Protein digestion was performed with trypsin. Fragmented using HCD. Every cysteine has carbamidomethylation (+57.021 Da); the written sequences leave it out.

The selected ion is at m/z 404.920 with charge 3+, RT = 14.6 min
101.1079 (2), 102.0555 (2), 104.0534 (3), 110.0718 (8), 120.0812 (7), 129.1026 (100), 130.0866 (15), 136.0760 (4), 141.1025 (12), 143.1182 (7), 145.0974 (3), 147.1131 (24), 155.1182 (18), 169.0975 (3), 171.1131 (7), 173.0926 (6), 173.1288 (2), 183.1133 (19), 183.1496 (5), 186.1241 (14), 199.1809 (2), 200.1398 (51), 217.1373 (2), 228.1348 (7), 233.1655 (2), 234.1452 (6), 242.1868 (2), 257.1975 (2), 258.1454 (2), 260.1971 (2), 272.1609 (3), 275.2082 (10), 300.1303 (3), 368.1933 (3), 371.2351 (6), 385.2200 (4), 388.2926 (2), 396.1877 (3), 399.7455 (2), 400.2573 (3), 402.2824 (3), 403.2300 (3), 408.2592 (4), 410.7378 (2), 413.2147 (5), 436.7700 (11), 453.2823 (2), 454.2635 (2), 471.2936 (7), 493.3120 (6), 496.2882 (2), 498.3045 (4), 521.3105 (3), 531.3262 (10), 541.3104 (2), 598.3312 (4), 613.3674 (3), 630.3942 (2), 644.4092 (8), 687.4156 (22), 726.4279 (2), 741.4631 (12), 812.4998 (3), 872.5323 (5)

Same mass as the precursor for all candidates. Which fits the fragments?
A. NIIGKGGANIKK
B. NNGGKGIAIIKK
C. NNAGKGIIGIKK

Chosen: A (NIIGKGGANIKK).

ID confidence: 0.99
Annotated peaks: y1 = 147.11, y2 = 275.21, y3 = 388.29, y6 = 630.39, y7 = 687.42, y8 2+ = 408.26, y9 = 872.53, y9 2+ = 436.77, y10 2+ = 493.31, b2 = 228.13, y1-H2O = 129.10, y1-NH3 = 130.09, y2-H2O = 257.20, y6-NH3 = 613.37, y8-NH3 2+ = 399.75, a2 = 200.14, int. GGAN = 300.13, immonium K = 101.11